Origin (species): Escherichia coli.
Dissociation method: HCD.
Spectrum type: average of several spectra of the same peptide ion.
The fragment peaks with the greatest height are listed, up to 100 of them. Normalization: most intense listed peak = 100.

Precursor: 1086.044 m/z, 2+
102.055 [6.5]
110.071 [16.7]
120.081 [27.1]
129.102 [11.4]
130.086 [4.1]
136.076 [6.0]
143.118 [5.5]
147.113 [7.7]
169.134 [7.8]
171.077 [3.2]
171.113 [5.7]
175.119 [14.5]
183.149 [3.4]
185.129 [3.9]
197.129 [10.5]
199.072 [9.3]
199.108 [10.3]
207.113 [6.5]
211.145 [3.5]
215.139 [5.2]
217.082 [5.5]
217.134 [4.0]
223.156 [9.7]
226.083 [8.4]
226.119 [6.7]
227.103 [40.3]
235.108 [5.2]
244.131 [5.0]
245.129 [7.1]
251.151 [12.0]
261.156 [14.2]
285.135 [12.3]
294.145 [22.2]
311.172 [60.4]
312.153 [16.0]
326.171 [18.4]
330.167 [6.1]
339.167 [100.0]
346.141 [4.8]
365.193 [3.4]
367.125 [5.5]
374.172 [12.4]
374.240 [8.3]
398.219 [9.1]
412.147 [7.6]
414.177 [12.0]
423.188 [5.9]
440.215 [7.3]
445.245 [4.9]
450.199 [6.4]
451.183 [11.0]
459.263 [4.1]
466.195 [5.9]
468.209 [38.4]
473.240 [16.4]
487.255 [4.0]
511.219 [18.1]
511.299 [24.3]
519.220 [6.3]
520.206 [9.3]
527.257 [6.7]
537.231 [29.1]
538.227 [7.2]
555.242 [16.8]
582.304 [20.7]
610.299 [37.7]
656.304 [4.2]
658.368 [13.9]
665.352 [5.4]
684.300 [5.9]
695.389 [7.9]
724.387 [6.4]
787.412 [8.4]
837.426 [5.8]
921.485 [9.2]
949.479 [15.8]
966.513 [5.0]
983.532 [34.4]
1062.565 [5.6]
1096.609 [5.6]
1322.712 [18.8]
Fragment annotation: 102.055 imm(E) | 110.071 imm(H) | 120.081 imm(F) | 129.102 y1-H2O | 130.086 y1-NH3 | 147.113 y1 | 169.134 int PV-CO | 183.149 int IP-CO | 197.129 int PV | 199.072 int ES-H2O | 199.108 int PE-CO | 207.113 int SF-CO | 211.145 int IP | 217.082 int ES | 217.134 int FP-CO | 223.156 int HI-CO | 226.083 b2 | 227.103 int PE | 235.108 int SF | 244.131 y2-NH3 | 245.129 int FP | 251.151 int HI | 261.156 y2 | 285.135 int FH | 311.172 a3 | 312.153 int LES-H2O | 326.171 int PVE | 330.167 int LES | 339.167 b3 | 365.193 int HIN | 374.172 int FPE | 374.240 y3 | 398.219 int FHI | 414.177 int EFH | 440.215 a4 | 450.199 b4-H2O | 451.183 b4-NH3 | 468.209 b4 | 473.240 int PVEF | 487.255 int FPEI | 511.219 int ESFF | 511.299 y4 | 527.257 int EFHI | 537.231 b5-H2O | 538.227 b5-H2O 13C | 555.242 b5 | 610.299 int PVEFH | 658.368 y5 | 665.352 int PEIPVE | 684.300 b6-H2O | 787.412 y6 | 966.513 y8-NH3 | 983.532 y8 | 1096.609 y9 | 1322.712 y11
Peptide: Q[-17.0265]NLESFFPEIPVEFHINK (99%)
Mods: cyclisation to pyroglutamate on Q1; Share of listed intensity explained: 80%; Bond coverage: 13 of 17; Source protein: 5-hydroxyisourate hydrolase (hiuH, P76341); Species: Escherichia coli; Residues whose order the peaks leave open: Q1-N2, P8-E9, P11-V12